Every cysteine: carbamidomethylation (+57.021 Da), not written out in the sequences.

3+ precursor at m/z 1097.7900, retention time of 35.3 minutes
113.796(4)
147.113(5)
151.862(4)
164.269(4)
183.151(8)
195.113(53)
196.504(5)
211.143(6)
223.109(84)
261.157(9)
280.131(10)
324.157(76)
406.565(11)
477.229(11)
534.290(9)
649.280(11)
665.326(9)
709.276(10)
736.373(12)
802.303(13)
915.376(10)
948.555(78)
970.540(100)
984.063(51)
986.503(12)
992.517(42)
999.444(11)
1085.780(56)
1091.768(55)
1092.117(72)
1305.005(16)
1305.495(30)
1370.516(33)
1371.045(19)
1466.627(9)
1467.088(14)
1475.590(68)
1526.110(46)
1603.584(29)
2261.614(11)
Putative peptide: (+42.01)-TPTPLMANDSTETSEAGEEEEDHEGDSENK
Reliability: fairly high
Modifications: acetylation on the N-terminus; Molecular formula: C130H199N35O63S; Matched intensity: 62%; Protein: Synaptic vesicle membrane protein VAT-1 homolog-like (VAT1L, Q9HCJ6); Position in protein: 383-412; Neutral mass: 3290.348 Da; Order taken from the database: T1-P2, P4-L5, A7-A16, G17-E18, E19-D22, H23-E24, G25-D26, S27-E28
Peak annotations:
- y1, 147.113
- internal-PL-CO, 183.151
- internal-PL, 211.143
- b2-H2O, 223.109
- y2, 261.157
- b3-H2O, 324.157
- y4, 477.229
- b5-H2O, 534.290
- y6, 649.280
- b6-H2O, 665.326
- y12^2, 709.276
- b7-H2O, 736.373
- y14^2, 802.303
- y8, 915.376
- y27^3, 984.063
- p-H2O^3, 1091.768
- p-NH3^3, 1092.117
- y24^2, 1305.005
- y24^2+i, 1305.495
- y25^2, 1370.516
- y27-NH3^2, 1467.088
- y27^2, 1475.590
- y28^2, 1526.110
- y14, 1603.584

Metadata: This one is from Homo sapiens. Enzyme used for proteolysis: trypsin. Spectra were acquired by HCD fragmentation.